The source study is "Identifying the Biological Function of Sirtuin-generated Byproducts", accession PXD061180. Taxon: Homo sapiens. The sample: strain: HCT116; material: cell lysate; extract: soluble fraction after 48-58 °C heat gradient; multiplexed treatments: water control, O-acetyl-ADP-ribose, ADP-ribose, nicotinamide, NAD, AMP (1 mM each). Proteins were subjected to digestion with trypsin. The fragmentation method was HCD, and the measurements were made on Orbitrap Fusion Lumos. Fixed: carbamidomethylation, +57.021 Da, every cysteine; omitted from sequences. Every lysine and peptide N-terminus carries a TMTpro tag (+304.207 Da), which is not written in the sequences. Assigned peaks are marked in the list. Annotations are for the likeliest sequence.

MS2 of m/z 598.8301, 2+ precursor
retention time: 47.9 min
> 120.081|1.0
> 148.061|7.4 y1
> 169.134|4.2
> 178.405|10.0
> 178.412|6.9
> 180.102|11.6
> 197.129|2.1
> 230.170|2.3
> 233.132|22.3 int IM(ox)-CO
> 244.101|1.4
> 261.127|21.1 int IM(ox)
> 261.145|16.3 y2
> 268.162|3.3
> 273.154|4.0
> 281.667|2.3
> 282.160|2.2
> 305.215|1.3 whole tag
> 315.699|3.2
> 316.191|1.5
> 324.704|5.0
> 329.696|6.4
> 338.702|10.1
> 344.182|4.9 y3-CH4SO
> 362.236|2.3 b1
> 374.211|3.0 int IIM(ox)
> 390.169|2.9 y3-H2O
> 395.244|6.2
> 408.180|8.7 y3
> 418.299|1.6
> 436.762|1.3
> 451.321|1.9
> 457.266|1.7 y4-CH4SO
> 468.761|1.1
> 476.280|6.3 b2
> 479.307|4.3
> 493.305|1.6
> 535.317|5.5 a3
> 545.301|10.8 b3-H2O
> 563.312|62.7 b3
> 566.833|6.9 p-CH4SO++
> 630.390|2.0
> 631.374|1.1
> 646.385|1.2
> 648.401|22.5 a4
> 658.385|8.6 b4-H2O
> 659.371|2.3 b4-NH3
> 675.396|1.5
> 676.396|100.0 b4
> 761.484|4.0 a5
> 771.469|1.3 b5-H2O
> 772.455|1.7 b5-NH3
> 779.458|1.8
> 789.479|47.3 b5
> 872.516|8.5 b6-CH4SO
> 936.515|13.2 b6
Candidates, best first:
  GNSIIM(ox)LE [99%]
Formula: C45[13C]7H90N10[15N]2O17S | Calculated monoisotopic mass: 1195.6443 Da | Mass error: +1.1 ppm | Matched intensity: 79% | Bond coverage: 7 of 7 | Measured neutral mass: 1195.646 Da | Peptide ends: one end was not made by the enzyme | Stretches of unproven order: none